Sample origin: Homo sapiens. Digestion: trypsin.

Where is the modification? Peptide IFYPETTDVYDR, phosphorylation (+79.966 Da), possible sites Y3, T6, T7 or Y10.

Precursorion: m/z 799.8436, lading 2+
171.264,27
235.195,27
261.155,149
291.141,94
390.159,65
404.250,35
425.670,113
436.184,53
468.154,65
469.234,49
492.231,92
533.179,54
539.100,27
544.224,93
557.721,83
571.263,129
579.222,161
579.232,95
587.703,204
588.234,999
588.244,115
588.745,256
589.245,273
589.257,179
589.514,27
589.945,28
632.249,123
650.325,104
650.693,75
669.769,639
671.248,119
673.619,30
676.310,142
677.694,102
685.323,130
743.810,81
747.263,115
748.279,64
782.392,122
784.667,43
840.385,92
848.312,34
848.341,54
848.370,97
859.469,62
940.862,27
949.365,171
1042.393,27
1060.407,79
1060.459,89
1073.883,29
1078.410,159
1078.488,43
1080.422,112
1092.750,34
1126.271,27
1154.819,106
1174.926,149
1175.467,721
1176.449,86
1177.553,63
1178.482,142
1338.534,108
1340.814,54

With the modification on Y10 there is a fit to y3 at 533.179, y4 at 632.249 and y5 at 747.263; with it on T7 there is not. Compatible with y3 at 533.179, y4 at 632.249 and y5 at 747.263: Y10. Not compatible: T6. y9++ at 588.234, y7 at 949.365 and y9 at 1175.467: consistent with Y10, not with Y3. Y10 is the site: IFYPETTDVY[Phospho]DR.

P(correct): 99%
Fragment ions: 588.234 [y9++] | 1175.467 [y9] | 669.769 [y10++] | 949.365 [y7] | 1078.410 [y8] | 261.155 [b2] | 632.249 [y4] | 747.263 [y5] | 1338.534 [y10] | 650.325 [b5] | 579.232 [y9-H2O++] | 544.224 [internal PETTD] | 1060.407 [y8-H2O] | 533.179 [y3] | 848.312 [y6]